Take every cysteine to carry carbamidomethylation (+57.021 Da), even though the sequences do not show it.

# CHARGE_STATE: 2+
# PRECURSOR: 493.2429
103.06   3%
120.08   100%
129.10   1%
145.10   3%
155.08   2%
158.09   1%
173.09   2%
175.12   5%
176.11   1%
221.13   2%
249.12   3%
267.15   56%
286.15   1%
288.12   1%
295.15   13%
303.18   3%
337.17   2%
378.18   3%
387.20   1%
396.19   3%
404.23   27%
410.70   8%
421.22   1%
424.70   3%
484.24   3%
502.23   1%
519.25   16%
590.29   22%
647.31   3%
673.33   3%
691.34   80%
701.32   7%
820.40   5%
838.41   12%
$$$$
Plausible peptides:
#1 FFTADTGAR - 0.99
Formula: C44H64N12O14
Monoisotopic mass: 984.4665 Da
Mass error: +4.8 ppm
Bond coverage: 7 of 8
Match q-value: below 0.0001
Source protein: Cochlin (COCH, Q5EA64)
Protein's organism: Bos taurus
Measured neutral mass: 984.471 Da
Order taken from the database: G7-A8
Identified fragments: immonium F (120.08), internal-TA-28 (145.10), internal-TA-18 (155.08), y1-17 (158.09), internal-TA (173.09), y1 (175.12), internal-FT-28 (221.13), internal-FT (249.12), a2 (267.15), y3-17 (286.15), internal-TAD (288.12), b2 (295.15), y3 (303.18), y7-18^2 (337.17), b3-18 (378.18), y4-17 (387.20), b3 (396.19), y4 (404.23), y8-18^2 (410.70), p-18^2 (484.24), y5-17 (502.23), y5 (519.25), y6 (590.29), y7-18 (673.33), y7 (691.34), y8-18 (820.40), y8 (838.41)

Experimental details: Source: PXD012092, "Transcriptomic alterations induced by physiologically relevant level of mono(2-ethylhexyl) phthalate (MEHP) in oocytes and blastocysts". Sample source (organism): Bos taurus. The sample: material: in vitro matured oocytes (pool of 200). Proteins were cut into peptides with trypsin. Spectra from Q Exactive.